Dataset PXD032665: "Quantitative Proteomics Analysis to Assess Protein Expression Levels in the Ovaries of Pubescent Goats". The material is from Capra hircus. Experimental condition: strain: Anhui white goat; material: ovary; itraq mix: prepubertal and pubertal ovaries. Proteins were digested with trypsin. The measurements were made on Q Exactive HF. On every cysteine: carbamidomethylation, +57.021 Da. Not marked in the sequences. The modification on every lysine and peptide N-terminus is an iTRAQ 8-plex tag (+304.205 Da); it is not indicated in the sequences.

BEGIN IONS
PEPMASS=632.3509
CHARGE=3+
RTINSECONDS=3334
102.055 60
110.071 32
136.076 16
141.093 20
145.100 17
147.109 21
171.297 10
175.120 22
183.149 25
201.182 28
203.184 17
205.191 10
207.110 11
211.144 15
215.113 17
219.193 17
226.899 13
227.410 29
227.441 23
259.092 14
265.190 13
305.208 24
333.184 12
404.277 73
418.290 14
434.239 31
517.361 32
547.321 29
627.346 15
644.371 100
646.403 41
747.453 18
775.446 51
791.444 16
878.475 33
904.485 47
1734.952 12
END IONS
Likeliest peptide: VLEEEISFPLTTGR
ID confidence: very strong, 99%
PTMs: only the fixed ones
Formula: C78[13C]7H139N20[15N]O27
Theoretical neutral mass: 1894.0354 Da
Mass error: -2.4 ppm
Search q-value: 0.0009
Assignments: 644.371 = y6 | 404.277 = b1 | 102.055 = imm. E | 775.446 = b4 | 904.485 = b5 | 646.403 = b3 | 878.475 = y8 | 517.361 = b2 | 434.239 = y4 | 547.321 = y5 | 183.149 = int. PL-CO | 175.120 = y1 | 747.453 = a4 | 215.113 = y2-NH3 | 791.444 = y7 | 627.346 = y6-NH3 | 211.144 = int. PL | 259.092 = int. EE | 333.184 = y3